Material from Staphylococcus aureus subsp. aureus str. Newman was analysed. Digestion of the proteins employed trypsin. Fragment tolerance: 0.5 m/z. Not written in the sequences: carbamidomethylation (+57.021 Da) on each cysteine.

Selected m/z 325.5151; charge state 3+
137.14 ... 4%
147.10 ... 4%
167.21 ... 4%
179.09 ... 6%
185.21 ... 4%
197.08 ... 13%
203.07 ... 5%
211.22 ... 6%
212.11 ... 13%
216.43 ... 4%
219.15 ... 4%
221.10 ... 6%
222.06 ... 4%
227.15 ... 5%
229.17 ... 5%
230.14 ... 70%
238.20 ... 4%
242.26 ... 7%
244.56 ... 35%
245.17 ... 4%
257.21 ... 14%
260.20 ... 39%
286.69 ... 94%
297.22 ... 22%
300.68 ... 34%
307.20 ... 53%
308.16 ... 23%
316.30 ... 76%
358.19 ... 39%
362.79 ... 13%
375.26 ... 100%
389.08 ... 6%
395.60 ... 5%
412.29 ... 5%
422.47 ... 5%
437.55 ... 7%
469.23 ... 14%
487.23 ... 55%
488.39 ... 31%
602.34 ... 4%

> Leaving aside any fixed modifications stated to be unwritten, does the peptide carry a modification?
No, none.

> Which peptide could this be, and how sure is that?
#1 YHSVLDLK (prob. 0.99)

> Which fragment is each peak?
m/z 147.10: y(1)
m/z 260.20: y(2)
m/z 375.26: y(3)
m/z 487.23: b(4)
m/z 300.68: b(5)^2+
m/z 358.19: b(6)^2+
m/z 469.23: b(4)-H2O
m/z 244.56: y(4)^2+ or b(4)^2+

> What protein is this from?
Aminoacyltransferase FemA (femA, P0A0A5), residues 157 to 164 (not unique: other genes encoding it, 2).